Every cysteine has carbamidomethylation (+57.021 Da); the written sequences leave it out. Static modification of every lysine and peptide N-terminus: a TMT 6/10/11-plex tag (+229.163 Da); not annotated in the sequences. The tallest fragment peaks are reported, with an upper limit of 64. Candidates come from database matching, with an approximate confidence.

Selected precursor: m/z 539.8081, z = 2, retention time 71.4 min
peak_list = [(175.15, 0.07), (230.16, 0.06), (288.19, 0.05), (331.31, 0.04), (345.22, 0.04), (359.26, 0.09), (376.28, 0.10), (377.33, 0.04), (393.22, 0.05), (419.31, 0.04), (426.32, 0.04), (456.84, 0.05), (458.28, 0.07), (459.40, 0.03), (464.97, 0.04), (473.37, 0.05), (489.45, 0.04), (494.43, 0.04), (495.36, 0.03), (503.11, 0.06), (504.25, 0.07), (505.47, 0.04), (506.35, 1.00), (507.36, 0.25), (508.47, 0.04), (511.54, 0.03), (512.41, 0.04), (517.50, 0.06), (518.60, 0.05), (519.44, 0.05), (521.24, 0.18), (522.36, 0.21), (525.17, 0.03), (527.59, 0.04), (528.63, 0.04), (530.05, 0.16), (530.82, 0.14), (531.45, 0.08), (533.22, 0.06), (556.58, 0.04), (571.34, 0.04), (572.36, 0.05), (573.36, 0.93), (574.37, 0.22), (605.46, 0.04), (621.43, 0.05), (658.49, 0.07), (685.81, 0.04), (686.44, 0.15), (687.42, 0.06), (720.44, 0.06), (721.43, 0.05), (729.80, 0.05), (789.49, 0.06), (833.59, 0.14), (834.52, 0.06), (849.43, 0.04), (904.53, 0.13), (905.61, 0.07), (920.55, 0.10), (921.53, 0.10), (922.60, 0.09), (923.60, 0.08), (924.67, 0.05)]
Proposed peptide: EVDIFAR, 99%
Formula: C46[13C]4H80N11[15N]O14
Calculated monoisotopic mass: 1077.6021 Da
Error: -0.5 ppm
Share of listed intensity explained: 56%
Bonds covered: 6 of 6
Observed mass: 1077.602 Da
Fragment ions: 175.15 y1, 331.31 a1, 359.26 b1, 376.28 y3-NH3, 393.22 y3, 458.28 b2, 506.35 y4, 507.36 y4 13C, 573.36 b3, 574.37 b3 13C, 621.43 y5, 658.49 a4, 686.44 b4, 687.42 b4 13C, 720.44 y6, 833.59 b5, 834.52 b5 13C, 904.53 b6, 905.61 b6 13C

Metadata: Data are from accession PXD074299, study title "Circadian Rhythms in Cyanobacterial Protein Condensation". This one is from Synechococcus elongatus PCC 7942 = FACHB-805. Recorded for this sample: strain: PCC 7942; time: dawn; extract: soluble supernatant fraction. Protease used: trypsin. Data were collected with CID fragmentation on Orbitrap Fusion Lumos. The fragment scans are low resolution (about ±0.5 m/z).